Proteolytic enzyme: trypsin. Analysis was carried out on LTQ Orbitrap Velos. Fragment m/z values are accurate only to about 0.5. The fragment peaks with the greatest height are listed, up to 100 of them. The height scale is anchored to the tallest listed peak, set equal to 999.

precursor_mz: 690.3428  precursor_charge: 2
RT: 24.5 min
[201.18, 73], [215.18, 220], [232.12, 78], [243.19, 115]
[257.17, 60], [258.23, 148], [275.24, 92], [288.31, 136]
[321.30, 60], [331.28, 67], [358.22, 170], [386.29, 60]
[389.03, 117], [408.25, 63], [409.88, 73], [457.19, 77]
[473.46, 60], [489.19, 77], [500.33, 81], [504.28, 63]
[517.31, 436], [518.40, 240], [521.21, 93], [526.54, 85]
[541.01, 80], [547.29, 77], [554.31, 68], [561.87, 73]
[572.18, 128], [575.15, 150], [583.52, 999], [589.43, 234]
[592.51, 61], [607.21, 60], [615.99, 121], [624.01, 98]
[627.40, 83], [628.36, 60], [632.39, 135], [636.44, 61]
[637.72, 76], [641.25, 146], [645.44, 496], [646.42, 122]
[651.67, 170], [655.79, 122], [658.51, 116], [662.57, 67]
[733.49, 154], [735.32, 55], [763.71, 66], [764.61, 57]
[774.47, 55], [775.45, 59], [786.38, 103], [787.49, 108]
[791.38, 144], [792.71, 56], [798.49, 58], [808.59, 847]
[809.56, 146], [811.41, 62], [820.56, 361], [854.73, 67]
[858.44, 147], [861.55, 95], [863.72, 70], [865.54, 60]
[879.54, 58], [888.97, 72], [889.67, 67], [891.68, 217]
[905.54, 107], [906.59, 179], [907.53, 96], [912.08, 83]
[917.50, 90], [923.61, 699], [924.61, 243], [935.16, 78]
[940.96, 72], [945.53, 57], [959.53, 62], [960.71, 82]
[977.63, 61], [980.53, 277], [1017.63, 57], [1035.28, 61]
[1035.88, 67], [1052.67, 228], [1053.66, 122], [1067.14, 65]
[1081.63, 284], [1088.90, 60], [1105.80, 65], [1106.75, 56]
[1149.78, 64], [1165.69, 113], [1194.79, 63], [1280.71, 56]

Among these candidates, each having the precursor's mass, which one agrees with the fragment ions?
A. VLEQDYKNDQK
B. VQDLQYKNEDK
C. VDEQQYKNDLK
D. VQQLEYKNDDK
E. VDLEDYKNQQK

E, peptide VDLEDYKNQQK. How many b and y ions does each candidate match? 6 for A, 3 for B, 9 for C, 3 for D and 19 for E.

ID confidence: 0.99
Annotated peaks:
275.24 y2
517.31 y4
645.44 y5
808.59 y6
923.61 y7
1052.67 y8
1165.69 y9
583.52 y9^2
1280.71 y10
641.25 y10^2
215.18 b2
457.19 b4
572.18 b5
735.32 b6
977.63 b8
1105.80 b9
257.17 y2-H2O
258.23 y2-NH3
386.29 y3-NH3
500.33 y4-NH3
905.54 y7-H2O
906.59 y7-NH3
554.31 b5-H2O
959.53 b8-H2O
646.42 y5 isotope
809.56 y6 isotope
907.53 y7-NH3 isotope
924.61 y7 isotope
1053.66 y8 isotope
1106.75 b9 isotope